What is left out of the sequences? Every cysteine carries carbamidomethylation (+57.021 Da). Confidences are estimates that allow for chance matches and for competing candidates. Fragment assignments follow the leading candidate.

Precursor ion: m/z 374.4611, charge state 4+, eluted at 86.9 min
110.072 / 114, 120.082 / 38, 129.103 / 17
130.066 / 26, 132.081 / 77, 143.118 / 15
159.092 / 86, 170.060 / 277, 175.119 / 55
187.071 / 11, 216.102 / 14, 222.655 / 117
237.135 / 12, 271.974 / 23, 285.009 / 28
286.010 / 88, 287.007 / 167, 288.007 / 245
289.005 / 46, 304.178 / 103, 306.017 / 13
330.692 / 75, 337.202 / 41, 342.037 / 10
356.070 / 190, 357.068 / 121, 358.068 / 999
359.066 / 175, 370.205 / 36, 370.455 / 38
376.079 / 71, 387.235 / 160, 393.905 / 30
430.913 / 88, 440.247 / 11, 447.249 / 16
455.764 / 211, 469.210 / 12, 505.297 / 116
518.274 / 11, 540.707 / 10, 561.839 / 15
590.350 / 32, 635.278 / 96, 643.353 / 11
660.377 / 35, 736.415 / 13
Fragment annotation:
| m/z | ion |
|---|---|
| 110.072 | H immonium |
| 159.092 | W immonium |
| 175.119 | y1 |
| 222.655 | y3²⁺ |
| 304.178 | y7³⁺ |
| 330.692 | y5²⁺ |
| 337.202 | y8³⁺ |
| 370.205 | parent-NH3⁴⁺ |
| 370.455 | parent-NH3⁴⁺ M+1 |
| 387.235 | y6²⁺ |
| 393.905 | y10³⁺ |
| 447.249 | y7-NH3²⁺ |
| 455.764 | y7²⁺ |
| 505.297 | y8²⁺ |
| 561.839 | y9²⁺ |
| 590.350 | y10²⁺ |
| 643.353 | y5-NH3 |
| 660.377 | y5 |
Assignment: WEGLVHISELRR
Est. probability: 99%
PTMs: none; Calculated monoisotopic mass: 1493.8103 Da; Mass error: +3.3 ppm; Precursor neutral mass: 1493.815 Da

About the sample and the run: The sample was prepared from Homo sapiens. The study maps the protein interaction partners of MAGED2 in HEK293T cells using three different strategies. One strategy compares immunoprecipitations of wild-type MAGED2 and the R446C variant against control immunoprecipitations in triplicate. Recorded for this sample: strain: HEK293T; material: cells. enzyme=trypsin. Method used for fragmentation: HCD.